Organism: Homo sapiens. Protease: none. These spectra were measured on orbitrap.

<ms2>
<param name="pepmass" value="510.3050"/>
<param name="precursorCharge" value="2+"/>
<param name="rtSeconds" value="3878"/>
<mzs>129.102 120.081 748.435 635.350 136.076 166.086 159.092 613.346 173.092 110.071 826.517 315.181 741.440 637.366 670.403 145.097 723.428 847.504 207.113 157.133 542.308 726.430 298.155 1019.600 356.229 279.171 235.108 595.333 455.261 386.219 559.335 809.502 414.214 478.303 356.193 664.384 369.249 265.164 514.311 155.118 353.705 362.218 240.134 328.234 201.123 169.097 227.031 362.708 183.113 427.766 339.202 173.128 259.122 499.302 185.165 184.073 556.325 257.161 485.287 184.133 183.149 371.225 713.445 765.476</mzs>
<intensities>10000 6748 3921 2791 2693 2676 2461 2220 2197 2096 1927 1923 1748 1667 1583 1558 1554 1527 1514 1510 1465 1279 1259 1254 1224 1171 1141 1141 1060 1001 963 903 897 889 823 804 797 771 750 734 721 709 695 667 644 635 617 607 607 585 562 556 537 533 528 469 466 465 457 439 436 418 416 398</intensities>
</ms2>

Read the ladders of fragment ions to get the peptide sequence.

The neutral mass calculated from the precursor m/z 510.3050 and charge 2+ is 1018.595 Da.

y fragments, read from the C-terminus, starting with one water and one proton (19.018):
y1 166.086: +147.068 = F
y2 279.171: +113.085 = L/I
y4 478.303: +199.132 = maybe A + K; order not shown
y5 664.384: +186.081 = W
The whole peptide (MH+) lies 355.22 above the last y ion, matching an unassigned stretch

Take a proton (1.007) as the start and read the b series from the N-terminus:
b(n) 257.161: +256.154 = maybe K + Q; order not shown
b(n) 356.229: +99.068 = V
b(n) 542.308: +186.079 = W
b(n) 670.403: +128.095 = K
b(n) 741.440: +71.037 = A
From the last b ion to the whole peptide (MH+, less water): 260.15 = maybe F + L/I; order not shown

These singly charged ions give only part of the sequence: {256.154}VWKALF. Leu and Ile weigh the same, so both are written L.

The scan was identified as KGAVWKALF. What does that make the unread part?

- KGA: calculated 256.154, observed 256.154
Peptide mass: 1018.596 Da (calculated).

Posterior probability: 99%
Explained peaks: 120.081 is imm F; 166.086 is y1; 159.092 is imm W; 741.440 is b7; 670.403 is b6; 723.428 is b7-H2O; 542.308 is b5; 1019.600 is precursor; 356.229 is b4; 279.171 is y2; 386.219 is int. WKA; 414.214 is int. GAVW; 478.303 is y4; 664.384 is y5; 514.311 is a5; 362.218 is b7-H2O++; 240.134 is b3-NH3; 328.234 is a4; 169.097 is b2-NH3; 362.708 is b7-NH3++; 427.766 is b8++; 339.202 is b4-NH3; 499.302 is int. WKAL; 257.161 is b3; 485.287 is int. AVWK; 371.225 is b7++; 713.445 is a7